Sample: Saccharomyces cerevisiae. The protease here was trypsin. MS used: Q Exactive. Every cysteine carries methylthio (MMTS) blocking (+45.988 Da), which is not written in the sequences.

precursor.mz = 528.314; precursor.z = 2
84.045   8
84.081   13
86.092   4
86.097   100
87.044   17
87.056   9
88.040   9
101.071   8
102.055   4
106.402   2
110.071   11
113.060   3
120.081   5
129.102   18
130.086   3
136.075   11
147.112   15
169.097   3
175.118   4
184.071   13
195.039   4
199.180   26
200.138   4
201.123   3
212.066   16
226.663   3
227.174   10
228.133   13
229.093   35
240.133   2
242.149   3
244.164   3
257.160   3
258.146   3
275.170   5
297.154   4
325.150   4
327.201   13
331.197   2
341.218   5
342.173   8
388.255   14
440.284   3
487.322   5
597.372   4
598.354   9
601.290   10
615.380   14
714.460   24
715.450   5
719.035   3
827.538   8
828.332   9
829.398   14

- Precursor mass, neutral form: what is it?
  1054.613 Da, from (m/z − 1.00728) × 2.

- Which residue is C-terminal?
  K (lysine).

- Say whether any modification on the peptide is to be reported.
  No, none.

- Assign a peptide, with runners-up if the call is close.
  1) NNIVQVLQK (prob. 99%)

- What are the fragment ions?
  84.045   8 [immonium Q-NH3]
84.081   13 [immonium K-NH3]
86.092   4 [?]
86.097   100 [immonium L/I]
87.044   17 [?]
87.056   9 [a1]
88.040   9 [?]
101.071   8 [immonium Q]
102.055   4 [?]
106.402   2 [?]
110.071   11 [?]
113.060   3 [?]
120.081   5 [?]
129.102   18 [y1-H2O]
130.086   3 [y1-NH3]
136.075   11 [?]
147.112   15 [y1]
169.097   3 [?]
175.118   4 [?]
184.071   13 [?]
195.039   4 [?]
199.180   26 [?]
200.138   4 [internal NI-CO]
201.123   3 [?]
212.066   16 [b2-NH3]
226.663   3 [?]
227.174   10 [?]
228.133   13 [internal NI]
229.093   35 [b2]
240.133   2 [?]
242.149   3 [internal LQ]
244.164   3 [y4++]
257.160   3 [y2-H2O]
258.146   3 [y2-NH3]
275.170   5 [y2]
297.154   4 [?]
325.150   4 [b3-NH3]
327.201   13 [internal NIV]
331.197   2 [?]
341.218   5 [internal IVQ]
342.173   8 [b3]
388.255   14 [y3]
440.284   3 [internal IVQV]
487.322   5 [y4]
597.372   4 [?]
598.354   9 [y5-NH3]
601.290   10 [?]
615.380   14 [y5]
714.460   24 [y6]
715.450   5 [?]
719.035   3 [?]
827.538   8 [y7]
828.332   9 [?]
829.398   14 [?]